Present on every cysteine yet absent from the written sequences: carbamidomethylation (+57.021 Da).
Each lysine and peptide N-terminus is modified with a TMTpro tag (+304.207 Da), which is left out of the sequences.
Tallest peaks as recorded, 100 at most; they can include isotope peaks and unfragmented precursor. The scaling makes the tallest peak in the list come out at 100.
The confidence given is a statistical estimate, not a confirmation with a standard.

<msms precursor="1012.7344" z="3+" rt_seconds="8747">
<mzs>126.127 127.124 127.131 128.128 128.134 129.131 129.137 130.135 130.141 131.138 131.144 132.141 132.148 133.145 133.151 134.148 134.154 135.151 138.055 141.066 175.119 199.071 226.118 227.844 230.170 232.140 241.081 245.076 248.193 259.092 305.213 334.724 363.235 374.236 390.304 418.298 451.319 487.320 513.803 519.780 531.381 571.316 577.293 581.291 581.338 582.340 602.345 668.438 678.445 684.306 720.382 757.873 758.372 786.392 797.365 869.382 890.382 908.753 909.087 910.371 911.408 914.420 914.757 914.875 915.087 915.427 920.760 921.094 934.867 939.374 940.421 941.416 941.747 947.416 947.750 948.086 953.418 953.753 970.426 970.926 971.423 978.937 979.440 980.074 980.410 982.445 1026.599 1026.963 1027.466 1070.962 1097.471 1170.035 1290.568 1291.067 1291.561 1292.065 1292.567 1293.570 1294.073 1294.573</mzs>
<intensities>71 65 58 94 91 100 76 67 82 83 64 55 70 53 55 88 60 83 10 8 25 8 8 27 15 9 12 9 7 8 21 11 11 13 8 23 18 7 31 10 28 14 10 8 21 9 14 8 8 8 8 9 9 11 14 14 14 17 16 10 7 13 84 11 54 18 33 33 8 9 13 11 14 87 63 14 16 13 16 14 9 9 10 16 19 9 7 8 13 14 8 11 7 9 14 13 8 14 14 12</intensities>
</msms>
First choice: S[Phospho]LDS[Phospho]DES[Phospho]EDEEDDYQQKR
Assignment confidence: 98%
Formula: C102[13C]14H183N26[15N]4O58P3; Calculated mass: 3035.1856 Da; Error: -1.4 ppm; Bond coverage: 4 of 17; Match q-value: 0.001; Measured neutral mass: 3035.181 Da; Order not shown by the fragments: S1-D9, E10-D12, Y14-K17
Fragment matches: 175.119 (y1), 1026.599 (y5), 513.803 (y5²⁺), 571.316 (y6²⁺), 757.873 (y9²⁺), 914.420 (y12-H3PO4²⁺), 978.937 (y13-H3PO4²⁺), 487.320 (b2-H3PO4), 602.345 (b3-H3PO4), 980.074 (precursor-H3PO4³⁺), 305.213 (whole tag), 126.127 (tag reporter), 127.124 (tag reporter), 127.131 (tag reporter), 128.128 (tag reporter), 128.134 (tag reporter), 129.131 (tag reporter), 129.137 (tag reporter), 130.135 (tag reporter), 130.141 (tag reporter), 131.138 (tag reporter), 131.144 (tag reporter), 132.141 (tag reporter), 132.148 (tag reporter), 133.145 (tag reporter), 133.151 (tag reporter), 134.148 (tag reporter), 134.154 (tag reporter), 135.151 (tag reporter), 758.372 (y9²⁺ M+1), 979.440 (y13-H3PO4²⁺ M+1), 980.410 (precursor-H3PO4³⁺ M+1)

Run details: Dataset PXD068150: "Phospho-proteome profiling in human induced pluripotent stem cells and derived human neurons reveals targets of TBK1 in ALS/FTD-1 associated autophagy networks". Sample from Homo sapiens. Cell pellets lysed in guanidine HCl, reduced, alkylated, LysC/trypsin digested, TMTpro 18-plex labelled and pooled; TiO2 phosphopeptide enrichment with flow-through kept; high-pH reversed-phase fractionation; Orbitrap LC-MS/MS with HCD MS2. Recorded for this sample: method: TMTpro 18-plex, Orbitrap HCD MS2. The proteins had been digested by trypsin. These are HCD spectra.